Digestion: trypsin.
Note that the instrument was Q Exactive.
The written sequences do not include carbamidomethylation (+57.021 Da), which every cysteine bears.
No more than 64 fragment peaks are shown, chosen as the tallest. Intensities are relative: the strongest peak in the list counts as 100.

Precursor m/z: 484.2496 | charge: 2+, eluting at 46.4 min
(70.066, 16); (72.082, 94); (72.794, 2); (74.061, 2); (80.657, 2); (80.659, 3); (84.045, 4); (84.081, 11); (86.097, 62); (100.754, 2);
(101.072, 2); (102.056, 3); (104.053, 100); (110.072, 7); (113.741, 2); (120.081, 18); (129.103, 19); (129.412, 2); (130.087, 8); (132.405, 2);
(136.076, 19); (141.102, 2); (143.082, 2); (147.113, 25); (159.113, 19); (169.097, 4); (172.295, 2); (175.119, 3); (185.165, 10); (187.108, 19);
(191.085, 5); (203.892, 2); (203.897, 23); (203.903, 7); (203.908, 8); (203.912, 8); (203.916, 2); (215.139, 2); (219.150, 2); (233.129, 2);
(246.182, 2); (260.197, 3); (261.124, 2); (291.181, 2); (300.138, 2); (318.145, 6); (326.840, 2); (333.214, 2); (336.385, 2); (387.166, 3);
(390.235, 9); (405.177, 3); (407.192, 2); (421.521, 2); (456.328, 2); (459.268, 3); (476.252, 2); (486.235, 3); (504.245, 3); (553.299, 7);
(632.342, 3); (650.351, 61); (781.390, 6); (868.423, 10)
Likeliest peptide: VSMPYGSVK
Chance of being right: 0.99
Close rivals: none found
PTMs: none
Formula: C43H70N10O13S
Monoisotopic mass: 966.4845 Da
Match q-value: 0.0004
Precursor neutral mass: 966.485 Da
Interpreted peaks: 70.066 is P immonium, 72.082 is V immonium, 84.081 is K-NH3 immonium, 104.053 is M immonium, 129.103 is y1-H2O, 130.087 is y1-NH3, 136.076 is Y immonium, 147.113 is y1, 159.113 is a2, 169.097 is b2-H2O, 187.108 is b2, 233.129 is internal-PY-CO, 246.182 is y2, 261.124 is internal-PY, 300.138 is b3-H2O, 318.145 is b3, 333.214 is y3, 390.235 is y4, 405.177 is internal-PYGS, 407.192 is internal-YGSV, 504.245 is internal-PYGSV, 553.299 is y5, 632.342 is y6-H2O, 650.351 is y6, 781.390 is y7, 868.423 is y8